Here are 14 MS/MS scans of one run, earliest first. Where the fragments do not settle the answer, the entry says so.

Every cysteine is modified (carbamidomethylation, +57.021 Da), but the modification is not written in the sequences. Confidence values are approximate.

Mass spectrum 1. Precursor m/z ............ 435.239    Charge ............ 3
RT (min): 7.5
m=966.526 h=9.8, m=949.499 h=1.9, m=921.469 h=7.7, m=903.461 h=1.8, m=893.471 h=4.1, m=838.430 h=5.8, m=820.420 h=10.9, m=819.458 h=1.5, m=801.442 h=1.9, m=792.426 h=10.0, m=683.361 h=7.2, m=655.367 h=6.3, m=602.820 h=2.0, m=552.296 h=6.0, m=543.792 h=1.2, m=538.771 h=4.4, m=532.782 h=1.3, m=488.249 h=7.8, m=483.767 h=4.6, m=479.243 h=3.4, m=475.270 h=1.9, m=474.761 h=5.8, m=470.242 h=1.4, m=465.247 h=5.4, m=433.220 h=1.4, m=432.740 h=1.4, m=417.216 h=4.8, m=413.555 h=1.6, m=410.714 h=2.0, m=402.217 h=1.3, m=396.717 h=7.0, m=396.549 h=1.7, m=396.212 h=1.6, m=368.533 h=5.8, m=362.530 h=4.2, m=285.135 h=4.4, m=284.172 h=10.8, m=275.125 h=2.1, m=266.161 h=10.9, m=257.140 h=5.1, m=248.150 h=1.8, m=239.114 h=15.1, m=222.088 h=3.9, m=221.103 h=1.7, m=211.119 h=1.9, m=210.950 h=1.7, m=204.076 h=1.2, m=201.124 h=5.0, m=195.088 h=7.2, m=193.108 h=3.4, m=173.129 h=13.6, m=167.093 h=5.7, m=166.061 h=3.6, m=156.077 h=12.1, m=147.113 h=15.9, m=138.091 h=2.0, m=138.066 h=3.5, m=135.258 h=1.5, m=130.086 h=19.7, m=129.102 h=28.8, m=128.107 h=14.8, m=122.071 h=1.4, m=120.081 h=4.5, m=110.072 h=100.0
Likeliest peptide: VTHFERLHHK (confidence 99%)
Molecular formula: C59H90N20O14
Bond coverage: 7 of 9
Source protein: Magnesium-dependent phosphatase 1 (Mdp1, Q9D967)
Protein's organism: Mus musculus
Neutral mass: 1302.695 Da
Matched peaks: 110.072 [immonium H] | 120.081 [immonium F] | 129.102 [y1-H2O] | 130.086 [y1-NH3] | 147.113 [y1] | 173.129 [a2] | 201.124 [b2] | 211.119 [y3++] | 221.103 [internal TH-H2O] | 239.114 [internal TH] | 257.140 [internal HF-CO] | 266.161 [y2-H2O] | 275.125 [internal HH] | 284.172 [y2] | 285.135 [internal HF] | 368.533 [y8+++] | 402.217 [y9+++] | 433.220 [internal FER] | 474.761 [y7-H2O++] | 483.767 [y7++] | 552.296 [y8++] | 602.820 [y9++] | 801.442 [y6-H2O] | 819.458 [y6] | 949.499 [y7-NH3] | 966.526 [y7]

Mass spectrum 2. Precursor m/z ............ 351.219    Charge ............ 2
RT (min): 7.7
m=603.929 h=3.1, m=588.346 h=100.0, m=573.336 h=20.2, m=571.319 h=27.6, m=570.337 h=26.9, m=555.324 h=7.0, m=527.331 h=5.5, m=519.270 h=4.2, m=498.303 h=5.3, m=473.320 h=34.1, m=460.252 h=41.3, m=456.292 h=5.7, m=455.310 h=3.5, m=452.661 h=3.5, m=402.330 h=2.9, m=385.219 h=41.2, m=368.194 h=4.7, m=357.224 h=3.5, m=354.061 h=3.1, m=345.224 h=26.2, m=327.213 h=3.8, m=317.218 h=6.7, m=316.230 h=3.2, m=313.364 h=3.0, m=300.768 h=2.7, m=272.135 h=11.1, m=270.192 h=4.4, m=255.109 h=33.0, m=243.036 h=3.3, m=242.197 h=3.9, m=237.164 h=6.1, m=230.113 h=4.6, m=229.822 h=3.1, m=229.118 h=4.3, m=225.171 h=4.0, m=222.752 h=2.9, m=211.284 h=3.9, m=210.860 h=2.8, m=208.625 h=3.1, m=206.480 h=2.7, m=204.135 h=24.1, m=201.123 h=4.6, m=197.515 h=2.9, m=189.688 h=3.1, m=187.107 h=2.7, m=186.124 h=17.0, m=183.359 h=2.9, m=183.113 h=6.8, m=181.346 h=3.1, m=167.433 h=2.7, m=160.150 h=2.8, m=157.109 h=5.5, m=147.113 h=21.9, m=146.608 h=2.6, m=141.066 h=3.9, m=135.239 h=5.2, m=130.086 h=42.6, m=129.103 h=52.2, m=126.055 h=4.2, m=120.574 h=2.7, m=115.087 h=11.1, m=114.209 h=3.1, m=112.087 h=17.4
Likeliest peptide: KLGAQGK (confidence 35%); else KGLAQGK (confidence 5%)
Neutral mass: 700.423 Da
Matched peaks, taking the likeliest candidate: 129.103 [y1-H2O] | 130.086 [y1-NH3] | 147.113 [y1] | 186.124 [y2-H2O] | 187.107 [y2-NH3] | 204.135 [y2] | 385.219 [y4-H2O] | 460.252 [y5] | 498.303 [b5] | 527.331 [a6] | 555.324 [b6] | 573.336 [y6]

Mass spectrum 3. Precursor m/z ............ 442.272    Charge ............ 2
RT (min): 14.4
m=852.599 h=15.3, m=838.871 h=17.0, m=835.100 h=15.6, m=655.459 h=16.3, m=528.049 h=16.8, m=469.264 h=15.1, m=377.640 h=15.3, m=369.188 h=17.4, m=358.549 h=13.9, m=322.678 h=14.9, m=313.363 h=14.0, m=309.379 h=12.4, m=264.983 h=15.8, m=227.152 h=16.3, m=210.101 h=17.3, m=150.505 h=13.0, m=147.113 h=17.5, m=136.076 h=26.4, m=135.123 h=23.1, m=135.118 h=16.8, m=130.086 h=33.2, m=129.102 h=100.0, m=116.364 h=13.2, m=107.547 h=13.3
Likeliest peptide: no reliable match
Neutral mass: 882.529 Da

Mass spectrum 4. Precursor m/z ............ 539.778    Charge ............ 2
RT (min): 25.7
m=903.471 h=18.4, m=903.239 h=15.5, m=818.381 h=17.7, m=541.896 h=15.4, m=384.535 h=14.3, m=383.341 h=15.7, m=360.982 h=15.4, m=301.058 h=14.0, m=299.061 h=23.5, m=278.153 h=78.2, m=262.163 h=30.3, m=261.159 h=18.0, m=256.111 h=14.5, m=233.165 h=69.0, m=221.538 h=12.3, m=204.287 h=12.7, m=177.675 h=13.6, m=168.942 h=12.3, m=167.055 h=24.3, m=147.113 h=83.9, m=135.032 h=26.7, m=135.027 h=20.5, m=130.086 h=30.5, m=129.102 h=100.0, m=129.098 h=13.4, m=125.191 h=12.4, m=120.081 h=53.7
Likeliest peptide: none found
Neutral mass: 1077.541 Da

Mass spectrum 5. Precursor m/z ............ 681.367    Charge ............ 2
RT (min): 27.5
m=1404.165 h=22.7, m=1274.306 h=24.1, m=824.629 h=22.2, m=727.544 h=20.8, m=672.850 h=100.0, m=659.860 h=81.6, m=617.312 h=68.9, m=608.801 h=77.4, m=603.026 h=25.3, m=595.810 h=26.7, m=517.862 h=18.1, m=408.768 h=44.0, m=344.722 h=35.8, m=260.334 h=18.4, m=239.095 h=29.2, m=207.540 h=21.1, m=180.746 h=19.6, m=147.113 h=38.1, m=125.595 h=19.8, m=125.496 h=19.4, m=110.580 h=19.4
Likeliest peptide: no peptide assigned
Neutral mass: 1360.719 Da

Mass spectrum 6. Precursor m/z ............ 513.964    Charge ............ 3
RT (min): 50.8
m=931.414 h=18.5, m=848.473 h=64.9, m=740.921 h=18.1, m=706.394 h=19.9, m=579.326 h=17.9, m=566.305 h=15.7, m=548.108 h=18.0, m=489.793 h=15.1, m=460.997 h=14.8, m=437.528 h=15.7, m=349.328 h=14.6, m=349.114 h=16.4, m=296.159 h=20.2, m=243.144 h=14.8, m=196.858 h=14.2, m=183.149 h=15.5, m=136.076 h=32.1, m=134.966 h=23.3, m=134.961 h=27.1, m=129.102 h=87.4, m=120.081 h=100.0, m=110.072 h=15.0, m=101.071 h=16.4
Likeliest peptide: KPPGAQLGFNIRGGK (confidence 60%)
Neutral mass: 1538.870 Da
Matched peaks: 101.071 [immonium Q] | 120.081 [immonium F] | 129.102 [y1-H2O] | 243.144 [y3-H2O] | 579.326 [b6] | 706.394 [y14++] | 848.473 [y8]

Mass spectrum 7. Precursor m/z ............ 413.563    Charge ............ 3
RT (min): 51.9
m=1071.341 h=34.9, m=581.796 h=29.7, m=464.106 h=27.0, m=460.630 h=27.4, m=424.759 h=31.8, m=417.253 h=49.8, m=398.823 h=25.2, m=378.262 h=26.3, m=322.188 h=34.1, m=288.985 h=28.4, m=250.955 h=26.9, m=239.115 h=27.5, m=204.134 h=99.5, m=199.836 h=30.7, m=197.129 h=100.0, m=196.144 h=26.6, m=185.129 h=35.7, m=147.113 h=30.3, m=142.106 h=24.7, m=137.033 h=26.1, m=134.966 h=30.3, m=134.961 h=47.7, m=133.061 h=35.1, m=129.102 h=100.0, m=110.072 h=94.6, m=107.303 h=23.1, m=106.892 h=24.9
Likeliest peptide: not identified
Neutral mass: 1237.667 Da

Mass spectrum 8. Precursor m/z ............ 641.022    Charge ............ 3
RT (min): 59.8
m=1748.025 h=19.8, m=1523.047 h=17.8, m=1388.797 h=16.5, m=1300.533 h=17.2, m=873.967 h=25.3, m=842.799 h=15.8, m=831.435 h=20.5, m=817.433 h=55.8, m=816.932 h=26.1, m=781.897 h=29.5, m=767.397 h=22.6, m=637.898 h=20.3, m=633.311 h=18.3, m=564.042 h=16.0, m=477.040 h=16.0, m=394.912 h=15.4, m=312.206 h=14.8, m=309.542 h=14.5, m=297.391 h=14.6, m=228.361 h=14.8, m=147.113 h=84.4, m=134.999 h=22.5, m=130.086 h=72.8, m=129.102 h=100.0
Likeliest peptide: unidentified
Neutral mass: 1920.044 Da

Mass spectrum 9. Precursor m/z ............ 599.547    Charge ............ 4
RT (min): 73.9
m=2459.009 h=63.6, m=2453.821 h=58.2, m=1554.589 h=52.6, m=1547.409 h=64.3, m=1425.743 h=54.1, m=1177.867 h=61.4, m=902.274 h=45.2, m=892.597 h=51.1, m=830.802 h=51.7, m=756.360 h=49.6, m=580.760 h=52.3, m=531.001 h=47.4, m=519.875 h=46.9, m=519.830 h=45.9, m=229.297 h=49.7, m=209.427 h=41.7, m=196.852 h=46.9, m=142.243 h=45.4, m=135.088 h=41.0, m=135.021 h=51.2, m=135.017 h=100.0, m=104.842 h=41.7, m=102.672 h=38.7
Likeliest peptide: not identified
Neutral mass: 2394.159 Da

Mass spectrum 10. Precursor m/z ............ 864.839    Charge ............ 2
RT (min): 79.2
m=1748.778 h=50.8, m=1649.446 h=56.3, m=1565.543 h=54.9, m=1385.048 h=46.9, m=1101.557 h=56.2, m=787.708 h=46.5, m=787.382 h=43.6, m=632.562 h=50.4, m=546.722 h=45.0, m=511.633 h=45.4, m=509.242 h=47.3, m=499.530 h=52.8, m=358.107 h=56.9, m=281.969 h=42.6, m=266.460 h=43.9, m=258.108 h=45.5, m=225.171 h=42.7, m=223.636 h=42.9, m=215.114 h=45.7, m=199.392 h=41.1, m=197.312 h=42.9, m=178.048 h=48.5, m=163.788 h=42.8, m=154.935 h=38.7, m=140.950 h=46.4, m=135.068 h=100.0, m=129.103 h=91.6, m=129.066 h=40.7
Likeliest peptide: not identified
Neutral mass: 1727.663 Da

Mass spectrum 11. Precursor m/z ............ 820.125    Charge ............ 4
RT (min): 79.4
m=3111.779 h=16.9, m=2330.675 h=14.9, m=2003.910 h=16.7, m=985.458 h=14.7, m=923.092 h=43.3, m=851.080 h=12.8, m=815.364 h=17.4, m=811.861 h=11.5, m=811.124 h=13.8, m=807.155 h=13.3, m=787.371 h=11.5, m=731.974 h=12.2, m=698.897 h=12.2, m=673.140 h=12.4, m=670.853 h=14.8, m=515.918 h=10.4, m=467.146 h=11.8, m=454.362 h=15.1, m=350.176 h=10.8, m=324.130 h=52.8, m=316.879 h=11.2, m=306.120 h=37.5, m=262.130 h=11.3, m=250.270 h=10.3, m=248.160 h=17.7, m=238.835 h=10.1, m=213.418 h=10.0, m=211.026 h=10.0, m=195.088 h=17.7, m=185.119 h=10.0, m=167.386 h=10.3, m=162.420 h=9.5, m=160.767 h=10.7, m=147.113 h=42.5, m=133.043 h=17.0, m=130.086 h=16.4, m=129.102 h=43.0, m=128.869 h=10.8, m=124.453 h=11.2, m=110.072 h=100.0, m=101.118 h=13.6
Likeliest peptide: no reliable match
Neutral mass: 3276.471 Da

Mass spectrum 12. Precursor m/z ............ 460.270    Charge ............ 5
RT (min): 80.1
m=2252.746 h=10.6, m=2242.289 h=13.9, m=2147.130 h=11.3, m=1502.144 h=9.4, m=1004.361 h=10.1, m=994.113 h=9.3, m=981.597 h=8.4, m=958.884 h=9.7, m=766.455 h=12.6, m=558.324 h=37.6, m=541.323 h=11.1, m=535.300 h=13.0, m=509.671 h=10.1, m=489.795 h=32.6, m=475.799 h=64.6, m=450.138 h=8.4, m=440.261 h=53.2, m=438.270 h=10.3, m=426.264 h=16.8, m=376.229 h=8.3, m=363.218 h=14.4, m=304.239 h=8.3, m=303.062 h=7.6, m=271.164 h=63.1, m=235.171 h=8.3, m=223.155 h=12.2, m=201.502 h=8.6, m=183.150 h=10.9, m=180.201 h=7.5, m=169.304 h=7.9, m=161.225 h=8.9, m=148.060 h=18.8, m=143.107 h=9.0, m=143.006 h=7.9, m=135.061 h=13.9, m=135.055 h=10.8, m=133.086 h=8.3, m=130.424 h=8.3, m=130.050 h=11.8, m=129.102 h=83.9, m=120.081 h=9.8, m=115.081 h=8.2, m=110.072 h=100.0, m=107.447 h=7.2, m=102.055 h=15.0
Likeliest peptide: no reliable match
Neutral mass: 2296.314 Da

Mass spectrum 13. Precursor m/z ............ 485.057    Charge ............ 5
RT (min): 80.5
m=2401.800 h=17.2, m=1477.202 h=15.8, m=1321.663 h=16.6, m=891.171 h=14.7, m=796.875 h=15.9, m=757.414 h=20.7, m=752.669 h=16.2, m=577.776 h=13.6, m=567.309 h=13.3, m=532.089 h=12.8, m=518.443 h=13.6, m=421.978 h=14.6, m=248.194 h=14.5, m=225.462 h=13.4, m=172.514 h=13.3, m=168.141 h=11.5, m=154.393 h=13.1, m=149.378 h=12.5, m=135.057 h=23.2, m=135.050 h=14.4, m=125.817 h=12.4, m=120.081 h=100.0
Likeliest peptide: none found
Neutral mass: 2420.249 Da

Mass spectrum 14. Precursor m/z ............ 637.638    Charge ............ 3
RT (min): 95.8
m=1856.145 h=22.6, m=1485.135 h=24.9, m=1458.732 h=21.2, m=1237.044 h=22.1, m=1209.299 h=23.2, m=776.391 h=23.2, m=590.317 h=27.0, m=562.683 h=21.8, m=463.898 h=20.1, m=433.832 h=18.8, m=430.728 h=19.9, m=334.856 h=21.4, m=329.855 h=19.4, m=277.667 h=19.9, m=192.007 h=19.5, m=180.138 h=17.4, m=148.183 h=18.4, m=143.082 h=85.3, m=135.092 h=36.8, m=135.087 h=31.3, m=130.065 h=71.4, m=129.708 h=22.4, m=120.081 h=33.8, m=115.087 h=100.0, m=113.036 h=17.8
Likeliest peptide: none found
Neutral mass: 1909.892 Da

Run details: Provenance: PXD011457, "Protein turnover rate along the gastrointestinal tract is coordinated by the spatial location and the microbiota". Species: Mus musculus. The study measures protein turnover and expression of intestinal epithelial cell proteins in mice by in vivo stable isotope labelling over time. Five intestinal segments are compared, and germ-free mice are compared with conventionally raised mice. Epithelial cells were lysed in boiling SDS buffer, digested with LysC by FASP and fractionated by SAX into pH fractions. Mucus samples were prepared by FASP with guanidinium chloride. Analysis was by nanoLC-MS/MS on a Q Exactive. Sample conditions: fraction: SAX fraction pH 11. Ions fragmented via HCD.